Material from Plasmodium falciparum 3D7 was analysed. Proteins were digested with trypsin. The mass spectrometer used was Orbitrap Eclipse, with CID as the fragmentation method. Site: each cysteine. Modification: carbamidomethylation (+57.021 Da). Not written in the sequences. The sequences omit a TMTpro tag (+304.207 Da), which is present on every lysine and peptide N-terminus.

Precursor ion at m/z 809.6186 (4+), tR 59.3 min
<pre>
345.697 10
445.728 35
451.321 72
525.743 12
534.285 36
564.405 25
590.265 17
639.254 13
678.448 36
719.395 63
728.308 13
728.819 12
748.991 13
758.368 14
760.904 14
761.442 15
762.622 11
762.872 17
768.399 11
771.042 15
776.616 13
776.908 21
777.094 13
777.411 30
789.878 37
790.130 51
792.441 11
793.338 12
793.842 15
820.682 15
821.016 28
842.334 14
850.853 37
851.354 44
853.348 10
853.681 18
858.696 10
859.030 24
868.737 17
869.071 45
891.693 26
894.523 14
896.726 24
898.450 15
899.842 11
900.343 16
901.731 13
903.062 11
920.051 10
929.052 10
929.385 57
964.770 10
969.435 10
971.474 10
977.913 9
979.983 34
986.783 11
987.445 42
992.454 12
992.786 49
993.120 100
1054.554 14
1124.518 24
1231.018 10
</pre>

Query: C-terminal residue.
Lysine (K).

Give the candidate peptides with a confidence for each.
NDRMS[Phospho]CEYNEDRNICSENLK, very strong

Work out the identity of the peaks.
451.321 -> y1, 564.405 -> y2, 678.448 -> y3, 894.523 -> y5, 1054.554 -> y6, 719.395 -> y9++, 776.908 -> y10++, 898.450 -> y12++, 979.983 -> y13++, 1124.518 -> y15++, 534.285 -> b2, 345.697 -> b3++, 639.254 -> b7++, 842.334 -> b10++, 899.842 -> b11++, 853.348 -> b17+++, 929.052 -> b19+++, 768.399 -> y10-NH3++, 971.474 -> y13-NH3++, 445.728 -> b5-H3PO4++, 525.743 -> b6-H3PO4++, 590.265 -> b7-H3PO4++, 728.819 -> b9-H3PO4++, 793.338 -> b10-H3PO4++, 850.853 -> b11-H3PO4++, 777.411 -> y10++ 13C, 793.842 -> b10-H3PO4++ 13C, 851.354 -> b11-H3PO4++ 13C, 853.681 -> b17+++ 13C, 900.343 -> b11++ 13C